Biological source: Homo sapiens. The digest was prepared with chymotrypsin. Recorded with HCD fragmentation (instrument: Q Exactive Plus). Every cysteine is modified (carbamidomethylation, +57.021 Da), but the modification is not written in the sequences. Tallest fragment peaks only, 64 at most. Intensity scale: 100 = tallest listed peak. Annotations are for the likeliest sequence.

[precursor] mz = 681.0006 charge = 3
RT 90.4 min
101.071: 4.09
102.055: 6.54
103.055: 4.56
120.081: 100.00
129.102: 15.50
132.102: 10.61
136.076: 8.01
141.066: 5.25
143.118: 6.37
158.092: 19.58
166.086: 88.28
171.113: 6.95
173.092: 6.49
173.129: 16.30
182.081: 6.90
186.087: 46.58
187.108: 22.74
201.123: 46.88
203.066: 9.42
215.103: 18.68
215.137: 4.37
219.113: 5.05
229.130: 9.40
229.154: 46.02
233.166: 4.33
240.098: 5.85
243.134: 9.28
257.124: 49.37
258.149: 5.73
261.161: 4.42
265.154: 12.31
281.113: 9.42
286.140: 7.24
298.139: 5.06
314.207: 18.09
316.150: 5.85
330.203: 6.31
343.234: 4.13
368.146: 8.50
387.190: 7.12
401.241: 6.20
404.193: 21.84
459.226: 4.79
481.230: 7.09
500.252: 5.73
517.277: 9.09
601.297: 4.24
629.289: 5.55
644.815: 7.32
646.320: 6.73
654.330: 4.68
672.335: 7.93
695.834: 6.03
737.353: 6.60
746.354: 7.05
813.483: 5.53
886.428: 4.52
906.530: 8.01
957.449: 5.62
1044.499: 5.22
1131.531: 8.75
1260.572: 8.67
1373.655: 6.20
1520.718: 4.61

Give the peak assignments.
* 101.071 = imm. Q
* 102.055 = imm. E
* 120.081 = imm. F
* 143.118 = int AV-CO
* 158.092 = a2
* 166.086 = y1
* 171.113 = int AV
* 173.092 = int TA
* 186.087 = b2
* 187.108 = int VD-CO
* 215.103 = int VD
* 215.137 = int LE-CO
* 219.113 = int AF
* 229.130 = a3
* 233.166 = int FL-CO
* 240.098 = b3-NH3
* 243.134 = int LE
* 257.124 = b3
* 261.161 = int FL
* 265.154 = y2
* 286.140 = int AVD
* 387.190 = int TAVD
* 404.193 = b4
* 500.252 = b5-NH3
* 517.277 = b5
* 629.289 = b6-NH3
* 646.320 = b6
* 695.834 = b13++
* 737.353 = b14-H2O++
* 746.354 = b14++
* 1131.531 = b11-NH3

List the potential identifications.
NAAFLESSAKENQTAVDVF
Certainty: 99%
Other candidates: none close

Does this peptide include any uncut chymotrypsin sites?
Missed cleavages: 2; C-terminal to F4 and L5.

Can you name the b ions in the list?
b2, b3, b4, b5, b6, b13 and b14.

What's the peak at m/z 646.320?
Assignment for m/z 646.320: b6, i.e. the first 6 residues (NAAFLE), charge 1+.

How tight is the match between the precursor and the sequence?
Theoretical m/z = 681.0006, thus error = 0.0 ppm.